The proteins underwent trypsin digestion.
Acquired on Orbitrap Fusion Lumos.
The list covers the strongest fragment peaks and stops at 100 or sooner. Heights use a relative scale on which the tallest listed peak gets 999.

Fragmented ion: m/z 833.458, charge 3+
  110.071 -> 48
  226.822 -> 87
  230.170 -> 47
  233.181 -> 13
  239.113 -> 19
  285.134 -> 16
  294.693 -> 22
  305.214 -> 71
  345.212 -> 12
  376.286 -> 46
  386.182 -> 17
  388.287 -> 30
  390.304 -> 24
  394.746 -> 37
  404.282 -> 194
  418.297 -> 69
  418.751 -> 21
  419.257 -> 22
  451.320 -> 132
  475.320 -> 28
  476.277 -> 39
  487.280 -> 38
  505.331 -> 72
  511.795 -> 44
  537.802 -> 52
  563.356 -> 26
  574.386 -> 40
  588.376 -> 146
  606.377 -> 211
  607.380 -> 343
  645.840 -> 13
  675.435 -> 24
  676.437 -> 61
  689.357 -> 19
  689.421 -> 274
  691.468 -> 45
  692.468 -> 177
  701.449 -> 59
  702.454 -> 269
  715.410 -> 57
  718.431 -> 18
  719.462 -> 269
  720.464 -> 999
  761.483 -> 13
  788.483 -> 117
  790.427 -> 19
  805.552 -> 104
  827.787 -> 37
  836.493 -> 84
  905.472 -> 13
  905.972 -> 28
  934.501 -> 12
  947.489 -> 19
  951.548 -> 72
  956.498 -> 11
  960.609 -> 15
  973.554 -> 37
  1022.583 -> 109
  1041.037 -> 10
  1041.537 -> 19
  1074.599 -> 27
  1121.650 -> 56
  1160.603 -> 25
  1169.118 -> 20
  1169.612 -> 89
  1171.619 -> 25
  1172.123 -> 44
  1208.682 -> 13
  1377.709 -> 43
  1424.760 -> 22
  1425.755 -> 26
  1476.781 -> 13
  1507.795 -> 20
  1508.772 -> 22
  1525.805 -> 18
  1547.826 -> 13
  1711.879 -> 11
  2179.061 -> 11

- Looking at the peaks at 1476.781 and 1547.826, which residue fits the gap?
  The gap equals 71.045 and corresponds to alanine (A), which has a residue mass of 71.037.

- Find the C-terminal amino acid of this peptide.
  Residue: lysine (K).

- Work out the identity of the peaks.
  [(110.07, "Imm-H"), (294.69, "y2++"), (305.21, "tag ion"), (345.21, "y3++"), (386.18, "int(THF)"), (390.30, "a1+"), (418.30, "b1+"), (418.75, "y4++"), (419.26, "y4++ isotope"), (451.32, "y1+"), (475.32, "b2+"), (487.28, "y5++"), (537.80, "y6++"), (574.39, "b3+"), (588.38, "y2+"), (645.84, "y8++"), (689.36, "y9++"), (689.42, "b4+"), (788.48, "b5+"), (827.79, "precursor-NH3+++"), (836.49, "y4+"), (905.47, "b14++"), (951.55, "b6+"), (973.55, "y5+"), (1022.58, "b7+"), (1041.04, "y16++"), (1041.54, "y16++ isotope"), (1074.60, "y6+"), (1121.65, "b8+"), (1171.62, "y7-H2O+"), (1208.68, "b9+"), (1377.71, "y9+"), (1424.76, "b11+"), (1425.76, "b11+ isotope"), (1476.78, "y10+"), (1507.80, "b12-H2O+"), (1525.81, "b12+"), (1547.83, "y11+")]

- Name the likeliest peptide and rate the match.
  {"[TMTpro]-LGVDVYAVSTDTHFTHK[TMTpro]": "near certain"}

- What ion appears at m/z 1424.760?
  m/z 1424.760 corresponds to b11+, i.e. the first 11 residues (LGVDVYAVSTD), charge 1+.

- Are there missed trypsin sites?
  Count: 0.